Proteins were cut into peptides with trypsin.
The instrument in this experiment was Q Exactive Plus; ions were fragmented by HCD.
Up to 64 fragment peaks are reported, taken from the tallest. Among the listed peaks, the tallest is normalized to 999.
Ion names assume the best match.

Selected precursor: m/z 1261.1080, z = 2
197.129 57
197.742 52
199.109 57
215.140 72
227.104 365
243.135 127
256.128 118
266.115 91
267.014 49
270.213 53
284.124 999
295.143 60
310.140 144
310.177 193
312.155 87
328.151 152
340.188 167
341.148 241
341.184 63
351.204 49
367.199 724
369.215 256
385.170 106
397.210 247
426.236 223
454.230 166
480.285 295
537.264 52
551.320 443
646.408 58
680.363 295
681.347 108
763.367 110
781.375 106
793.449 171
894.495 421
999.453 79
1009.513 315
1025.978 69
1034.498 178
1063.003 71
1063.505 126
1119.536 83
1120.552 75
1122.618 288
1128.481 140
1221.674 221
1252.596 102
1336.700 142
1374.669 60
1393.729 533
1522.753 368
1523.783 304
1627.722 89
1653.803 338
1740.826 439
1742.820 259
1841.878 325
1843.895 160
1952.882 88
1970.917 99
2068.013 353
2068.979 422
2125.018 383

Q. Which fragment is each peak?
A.
| m/z | ion |
|---|---|
| 310.177 | y2+ |
| 367.199 | y3+ |
| 480.285 | y4+ |
| 551.320 | y5+ |
| 680.363 | y6+ |
| 793.449 | y7+ |
| 894.495 | y8+ |
| 1009.513 | y9+ |
| 1122.618 | y10+ |
| 1221.674 | y11+ |
| 1336.700 | y12+ |
| 1393.729 | y13+ |
| 1522.753 | y14+ |
| 1653.803 | y15+ |
| 1740.826 | y16+ |
| 2068.013 | y19+ |
| 1034.498 | y19++ |
| 2125.018 | y20+ |
| 1063.003 | y20++ |
| 1119.536 | y21++ |
| 284.124 | b3+ |
| 397.210 | b4+ |
| 454.230 | b5+ |
| 781.375 | b8+ |
| 999.453 | b10+ |
| 1128.481 | b11+ |
| 1627.722 | b16+ |
| 1841.878 | b18+ |
| 1970.917 | b19+ |
| 1025.978 | y19-NH3++ |
| 266.115 | b3-H2O+ |
| 763.367 | b8-H2O+ |
| 1952.882 | b19-H2O+ |
| 256.128 | a3+ |
| 369.215 | a4+ |
| 426.236 | a5+ |
| 1252.596 | precursor-NH3++ |
| 197.129 | TL-H2O internal |
| 199.109 | PE-CO internal |
| 215.140 | TL internal |
| 227.104 | PE internal |
| 243.135 | EL internal |
| 310.140 | PET-H2O internal |
| 328.151 | PET internal |
| 340.188 | PEL internal |
| 385.170 | GPET internal |
| 1063.505 | y20++ 13C |

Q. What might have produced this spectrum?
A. GPELGPETSMEGDVLDTLEALGYK, probability 99%

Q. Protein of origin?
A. Protein FAM98B (Fam98b, Q80VD1), residues 3 to 26.

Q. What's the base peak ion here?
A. That peak, m/z 284.124, is b3+: the first 3 residues (GPE), charge 1+.